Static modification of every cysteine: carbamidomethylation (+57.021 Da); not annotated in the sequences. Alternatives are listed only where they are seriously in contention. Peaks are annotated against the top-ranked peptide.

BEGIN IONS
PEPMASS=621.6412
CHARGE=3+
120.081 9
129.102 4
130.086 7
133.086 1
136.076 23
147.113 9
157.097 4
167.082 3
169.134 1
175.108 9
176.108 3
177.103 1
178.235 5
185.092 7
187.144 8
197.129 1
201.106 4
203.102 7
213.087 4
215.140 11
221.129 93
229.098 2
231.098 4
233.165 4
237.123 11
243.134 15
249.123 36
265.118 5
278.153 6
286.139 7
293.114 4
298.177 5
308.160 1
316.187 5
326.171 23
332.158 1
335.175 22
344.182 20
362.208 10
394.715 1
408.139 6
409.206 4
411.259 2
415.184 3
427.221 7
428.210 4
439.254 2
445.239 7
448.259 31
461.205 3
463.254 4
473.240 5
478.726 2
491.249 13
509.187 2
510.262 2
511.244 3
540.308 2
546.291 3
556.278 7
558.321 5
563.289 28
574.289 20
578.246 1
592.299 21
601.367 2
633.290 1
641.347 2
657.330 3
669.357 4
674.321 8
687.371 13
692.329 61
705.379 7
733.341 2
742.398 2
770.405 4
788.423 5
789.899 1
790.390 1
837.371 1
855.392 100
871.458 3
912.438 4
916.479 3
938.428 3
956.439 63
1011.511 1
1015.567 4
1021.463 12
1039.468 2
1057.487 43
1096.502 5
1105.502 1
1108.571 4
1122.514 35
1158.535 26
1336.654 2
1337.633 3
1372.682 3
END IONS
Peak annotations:
147.113	y1+
278.153	y2+
335.175	y3+
448.259	y4+
563.289	y5+
692.329	y6+
855.392	y7+
956.439	y8+
478.726	y8++
1057.487	y9+
1158.535	y10+
249.123	b2+
362.208	b3+
491.249	b4+
592.299	b5+
705.379	b6+
129.102	y1-H2O+
130.086	y1-NH3+
674.321	y6-H2O+
938.428	y8-H2O+
1039.468	y9-H2O+
473.240	b4-H2O+
574.289	b5-H2O+
687.371	b6-H2O+
788.423	b7-H2O+
221.129	a2+
463.254	a4+
175.108	internal-TT-CO
185.092	internal-TT-H2O
187.144	internal-TI-CO
197.129	internal-TI-H2O
203.102	internal-TT
213.087	internal-ET-H2O
215.140	internal-TI
231.098	internal-ET
237.123	internal-TY-CO
243.134	internal-IE
265.118	internal-TY
286.139	internal-DLG
293.114	internal-YE
298.177	internal-TIT-H2O
316.187	internal-TIT
326.171	internal-IET-H2O
344.182	internal-IET
408.139	internal-YED
415.184	internal-EDLG
509.187	internal-TYED
120.081	Imm-F
136.076	Imm-Y
Top candidate: TFIETITTTYEDLGMK
ID confidence: 0.99
Mods: none
Chemical formula: C83H131N17O29S
Monoisotopic mass: 1861.9019 Da
Share of listed intensity explained: 81%
Backbone bonds with an ion: 14 of 15
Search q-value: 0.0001
Protein: Beta-parvin (LOC113495957, A0A7E5VQY7)
Organism: Trichoplusia ni
Neutral mass: 1861.902 Da
Residues the ladder does not order: T1-F2

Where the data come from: Species listed for the study: Spodoptera frugiperda and Trichoplusia ni. Experimental condition: strain: High Five; material: cells; extract: tryptic peptides, high pH reversed-phase prefractionated; method: MaxQuant Andromeda peak list, HCD FTMS. Digestion of the proteins employed trypsin. Peaks come from MaxQuant's processed lists, in which most multiply charged fragments are given as 1+.